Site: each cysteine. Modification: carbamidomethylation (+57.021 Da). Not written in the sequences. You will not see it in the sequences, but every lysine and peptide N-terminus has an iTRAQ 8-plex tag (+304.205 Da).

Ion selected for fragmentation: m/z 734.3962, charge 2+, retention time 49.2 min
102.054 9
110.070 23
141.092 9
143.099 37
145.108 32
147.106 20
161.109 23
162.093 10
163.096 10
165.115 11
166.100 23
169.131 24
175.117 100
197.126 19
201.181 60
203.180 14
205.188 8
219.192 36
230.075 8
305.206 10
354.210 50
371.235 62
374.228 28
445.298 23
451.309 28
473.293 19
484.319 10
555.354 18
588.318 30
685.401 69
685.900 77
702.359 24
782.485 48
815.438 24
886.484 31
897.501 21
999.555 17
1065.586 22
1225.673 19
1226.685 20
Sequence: S[+79.9663]VDNLAIPVR - confident
Modified residues: phosphorylation on S1
Chemical formula: C54[13C]7H107N17[15N]O21P
Monoisotopic mass: 1466.7801 Da
Share of listed intensity explained: 59%
Order not shown by the fragments: S1-V2, N4-L5, P8-V9
Assigned peaks: 169.131 -> internal-PV-CO, 175.117 -> y1, 197.126 -> internal-PV, 230.075 -> internal-DN, 305.206 -> whole tag, 354.210 -> y3-NH3, 371.235 -> y3, 473.293 -> b2-H3PO4, 484.319 -> y4, 555.354 -> y5, 588.318 -> b3-H3PO4, 685.401 -> parent-H3PO4 2+, 685.900 -> parent-H3PO4 2+ 13C, 702.359 -> b4-H3PO4, 782.485 -> y7, 815.438 -> b5-H3PO4, 886.484 -> b6-H3PO4, 897.501 -> y8, 999.555 -> b7-H3PO4

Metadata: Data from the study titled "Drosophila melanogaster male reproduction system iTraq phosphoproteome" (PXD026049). The sample under study is from Drosophila melanogaster. Recorded for this sample: material: male reproductive system (testis, accessory gland, ejaculatory duct, ejaculatory bulb); extract: TiO2 phosphopeptide enrichment; mixed conditions: Wolbachia wMel-infected and uninfected males, 3 replicates each. Peptides were generated by digestion with trypsin. Spectra were recorded on Q Exactive HF using HCD fragmentation.